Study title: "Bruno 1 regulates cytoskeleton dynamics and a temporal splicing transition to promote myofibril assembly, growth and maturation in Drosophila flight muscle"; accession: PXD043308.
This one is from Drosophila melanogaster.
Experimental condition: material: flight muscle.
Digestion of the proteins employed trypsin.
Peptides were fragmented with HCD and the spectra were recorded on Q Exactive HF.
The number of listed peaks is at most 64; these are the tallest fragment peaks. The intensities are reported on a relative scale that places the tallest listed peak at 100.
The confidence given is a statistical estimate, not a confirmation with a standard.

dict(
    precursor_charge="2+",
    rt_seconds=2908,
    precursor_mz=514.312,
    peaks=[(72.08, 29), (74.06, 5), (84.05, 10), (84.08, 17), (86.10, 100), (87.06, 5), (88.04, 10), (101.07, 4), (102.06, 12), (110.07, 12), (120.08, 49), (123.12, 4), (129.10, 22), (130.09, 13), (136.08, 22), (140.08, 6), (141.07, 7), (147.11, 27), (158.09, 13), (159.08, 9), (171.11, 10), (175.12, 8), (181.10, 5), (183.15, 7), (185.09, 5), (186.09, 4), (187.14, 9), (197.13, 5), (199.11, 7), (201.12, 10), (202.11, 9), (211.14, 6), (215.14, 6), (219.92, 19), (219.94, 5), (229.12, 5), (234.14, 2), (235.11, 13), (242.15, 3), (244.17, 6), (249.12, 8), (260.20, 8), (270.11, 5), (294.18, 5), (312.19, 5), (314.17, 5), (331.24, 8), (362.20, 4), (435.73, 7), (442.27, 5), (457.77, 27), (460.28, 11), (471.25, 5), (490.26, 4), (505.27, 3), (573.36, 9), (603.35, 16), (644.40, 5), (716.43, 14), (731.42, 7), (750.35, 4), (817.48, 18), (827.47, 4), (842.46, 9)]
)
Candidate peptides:
1. LPTLLQNTK, 0.99
Modified residues: none | Elemental formula: C46H82N12O14 | Calculated mass: 1026.6073 Da | Bond coverage: 7 of 8 | Protein's organism: Drosophila melanogaster | Measured neutral mass: 1026.609 Da | Residues whose order the peaks leave open: N7-T8
Peak labels: 74.06 is T immonium; 84.05 is Q-NH3 immonium; 84.08 is K-NH3 immonium; 86.10 is L/I immonium; 87.06 is N immonium; 101.07 is Q immonium; 129.10 is y1-H2O; 130.09 is y1-NH3; 147.11 is y1; 183.15 is a2; 211.14 is b2; 294.18 is b3-H2O; 312.19 is b3; 362.20 is y3; 457.77 is y8++; 490.26 is y4; 603.35 is y5; 716.43 is y6; 817.48 is y7